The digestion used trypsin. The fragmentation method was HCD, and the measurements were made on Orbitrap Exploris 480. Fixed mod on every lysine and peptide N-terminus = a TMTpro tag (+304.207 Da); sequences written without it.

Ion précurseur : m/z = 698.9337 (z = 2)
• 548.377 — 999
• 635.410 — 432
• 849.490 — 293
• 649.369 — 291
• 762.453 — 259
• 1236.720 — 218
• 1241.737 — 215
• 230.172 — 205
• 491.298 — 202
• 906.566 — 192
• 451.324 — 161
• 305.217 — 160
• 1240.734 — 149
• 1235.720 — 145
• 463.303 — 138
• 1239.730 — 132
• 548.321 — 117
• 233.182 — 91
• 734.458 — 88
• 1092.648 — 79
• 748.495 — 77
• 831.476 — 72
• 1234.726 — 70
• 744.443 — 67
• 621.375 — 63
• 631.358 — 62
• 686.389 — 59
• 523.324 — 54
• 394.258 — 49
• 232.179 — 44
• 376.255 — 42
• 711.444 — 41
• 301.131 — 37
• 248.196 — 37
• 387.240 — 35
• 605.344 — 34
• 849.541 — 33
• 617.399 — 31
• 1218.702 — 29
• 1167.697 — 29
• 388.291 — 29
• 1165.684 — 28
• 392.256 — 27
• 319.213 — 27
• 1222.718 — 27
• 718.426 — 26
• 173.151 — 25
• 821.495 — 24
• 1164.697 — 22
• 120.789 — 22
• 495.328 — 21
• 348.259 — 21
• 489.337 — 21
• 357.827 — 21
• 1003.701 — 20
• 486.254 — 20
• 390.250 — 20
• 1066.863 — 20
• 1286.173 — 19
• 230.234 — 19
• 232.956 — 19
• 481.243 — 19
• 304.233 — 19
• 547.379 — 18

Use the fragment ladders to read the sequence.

The precursor m/z of 698.9337 at charge 2+ translates to a neutral mass of 1395.853 Da.

y fragments, read from the C-terminus, starting with one water and one proton (19.018):
y1 451.324: +432.306 = K(+304.21)
y2 548.377: +97.053 = P
y3 635.410: +87.033 = S
y4 748.495: +113.085 = L/I
y5 849.541: +101.046 = T
y6 906.566: +57.025 = G
From the final y ion to the full peptide (MH+): 490.29 = W with the terminal +304.21

b ladder as read from the N-terminus, with a proton (1.007) as the base:
b1 491.298: +490.291 = W with the terminal +304.21
b2 548.321: +57.023 = G
b3 649.369: +101.048 = T
b4 762.453: +113.084 = L/I
b5 849.490: +87.037 = S
From: last b ion; to: whole peptide (MH+ - H2O); difference: 529.36 = a mass that would fit K(+304.21) + P

The peptide comes out as WGTISPK, calculated mass 1395.837 Da. The steps do not tell L from I, so the letters chosen there are not shown by the ladders.

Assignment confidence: secure
Explained peaks:
mz,ion
548.377,y2
635.410,y3
849.490,b5
649.369,b3
762.453,b4
491.298,b1
906.566,y6
451.324,y1
305.217,tag ion
463.303,a1
548.321,b2
734.458,a4
748.495,y4
831.476,b5-18
744.443,b4-18
621.375,a3
631.358,b3-18
849.541,y5
617.399,y3-18
821.495,a5